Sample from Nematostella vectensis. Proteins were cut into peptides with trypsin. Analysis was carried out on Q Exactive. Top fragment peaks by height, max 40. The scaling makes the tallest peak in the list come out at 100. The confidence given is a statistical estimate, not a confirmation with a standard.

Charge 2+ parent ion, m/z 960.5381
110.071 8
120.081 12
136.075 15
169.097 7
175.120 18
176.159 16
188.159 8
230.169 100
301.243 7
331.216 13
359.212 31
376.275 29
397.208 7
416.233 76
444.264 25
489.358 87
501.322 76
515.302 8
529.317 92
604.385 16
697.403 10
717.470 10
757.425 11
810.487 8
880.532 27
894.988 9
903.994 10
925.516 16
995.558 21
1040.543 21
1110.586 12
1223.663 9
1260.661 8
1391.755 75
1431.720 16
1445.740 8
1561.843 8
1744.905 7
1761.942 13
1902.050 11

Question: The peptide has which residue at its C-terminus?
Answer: It is leucine or isoleucine (L/I).

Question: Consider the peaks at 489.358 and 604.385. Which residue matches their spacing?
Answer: Taking the difference yields 115.027, in agreement with aspartate (D), residue mass 115.027.

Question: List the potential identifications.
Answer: (+229.16)-EGIPALDN(+0.98)YLDK(+229.16)L (prob. 99%)

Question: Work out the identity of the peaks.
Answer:
136.075: Y immonium
169.097: int(PA)
230.169: tag ion
331.216: a1+
359.212: b1+
397.208: int(PALD)
416.233: b2+
489.358: y2+
501.322: a3+
529.317: b3+
604.385: y3+
697.403: b5+
717.470: y4+
810.487: b6+
880.532: y5+
894.988: b12++
925.516: b7+
995.558: y6+
1040.543: b8+
1110.586: y7+
1223.663: y8+
1391.755: y10+
1431.720: b11+

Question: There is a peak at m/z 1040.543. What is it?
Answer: The peak at m/z 1040.543 is assigned to b8+, which represents the first 8 residues (EGIPALDN), charge 1+.